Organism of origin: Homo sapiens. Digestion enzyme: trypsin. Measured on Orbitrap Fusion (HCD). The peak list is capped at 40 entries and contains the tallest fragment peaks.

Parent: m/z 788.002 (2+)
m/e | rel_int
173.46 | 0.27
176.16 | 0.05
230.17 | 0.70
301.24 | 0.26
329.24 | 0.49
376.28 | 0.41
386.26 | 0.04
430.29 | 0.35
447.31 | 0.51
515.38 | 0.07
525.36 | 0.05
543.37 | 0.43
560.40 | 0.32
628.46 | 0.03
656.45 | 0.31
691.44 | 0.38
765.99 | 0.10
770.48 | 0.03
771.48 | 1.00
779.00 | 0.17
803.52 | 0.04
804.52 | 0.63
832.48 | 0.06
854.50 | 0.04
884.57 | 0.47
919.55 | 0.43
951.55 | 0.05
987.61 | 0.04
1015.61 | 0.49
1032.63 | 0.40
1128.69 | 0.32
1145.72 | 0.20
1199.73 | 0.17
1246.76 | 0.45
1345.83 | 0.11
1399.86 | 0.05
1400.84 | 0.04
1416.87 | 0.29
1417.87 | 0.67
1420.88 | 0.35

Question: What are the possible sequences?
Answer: (tmt)-VTLLDLMIAK(tmt) - confident, 99%

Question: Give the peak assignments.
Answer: 771.48 [b5], 230.17 [cleaved tag], 804.52 [y5], 447.31 [y2], 329.24 [b1], 1015.61 [b7], 884.57 [b6], 1246.76 [y9], 543.37 [b3], 919.55 [y6], 376.28 [y1], 1032.63 [y7], 691.44 [y4], 430.29 [b2], 1128.69 [b8], 560.40 [y3], 656.45 [b4], 301.24 [a1], 1145.72 [y8], 779.00 [precursor-H2O++], 1199.73 [b9], 515.38 [a3], 525.36 [b3-H2O], 987.61 [a7], 628.46 [a4]

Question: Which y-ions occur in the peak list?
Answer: y1, y2, y3, y4, y5, y6, y7, y8 and y9.